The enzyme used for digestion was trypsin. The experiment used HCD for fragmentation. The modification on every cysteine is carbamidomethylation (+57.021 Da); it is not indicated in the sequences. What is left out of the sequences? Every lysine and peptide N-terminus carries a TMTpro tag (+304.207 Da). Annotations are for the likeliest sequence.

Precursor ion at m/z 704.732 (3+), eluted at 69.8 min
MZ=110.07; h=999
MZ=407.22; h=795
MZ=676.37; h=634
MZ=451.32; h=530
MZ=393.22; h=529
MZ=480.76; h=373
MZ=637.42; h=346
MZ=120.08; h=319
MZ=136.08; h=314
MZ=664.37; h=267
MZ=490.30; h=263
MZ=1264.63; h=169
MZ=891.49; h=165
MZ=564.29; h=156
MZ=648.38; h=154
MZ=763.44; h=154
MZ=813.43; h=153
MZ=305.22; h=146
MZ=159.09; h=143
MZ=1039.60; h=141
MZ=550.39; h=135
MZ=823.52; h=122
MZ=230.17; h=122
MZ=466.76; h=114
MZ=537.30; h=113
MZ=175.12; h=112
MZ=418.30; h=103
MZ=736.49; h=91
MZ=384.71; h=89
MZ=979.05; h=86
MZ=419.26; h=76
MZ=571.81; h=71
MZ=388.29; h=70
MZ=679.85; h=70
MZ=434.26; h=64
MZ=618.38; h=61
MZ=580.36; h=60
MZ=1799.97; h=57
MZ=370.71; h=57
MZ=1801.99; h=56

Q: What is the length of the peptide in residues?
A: The peptide is 13 residues long.

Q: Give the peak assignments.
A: 451.32 (y1), 550.39 (y2), 637.42 (y3), 736.49 (y4), 823.52 (y5), 1039.60 (y7), 419.26 (b1), 490.30 (b2), 676.37 (b3), 813.43 (b4), 407.22 (b4²⁺), 480.76 (b5²⁺), 537.30 (b6²⁺), 571.81 (b7-H2O²⁺), 679.85 (b9-H2O²⁺), 648.38 (a3), 110.07 (immonium H), 120.08 (immonium F), 159.09 (immonium W), 305.22 (intact tag)

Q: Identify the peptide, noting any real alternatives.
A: NAWHFISESVSVK (very strong, 99%)

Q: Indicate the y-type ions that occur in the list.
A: y1, y2, y3, y4, y5 and y7.

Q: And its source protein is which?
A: Sacsin (SACS, Q9NZJ4), residues 3246 to 3258.

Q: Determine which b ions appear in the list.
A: b1, b2, b3, b4, b5 and b6.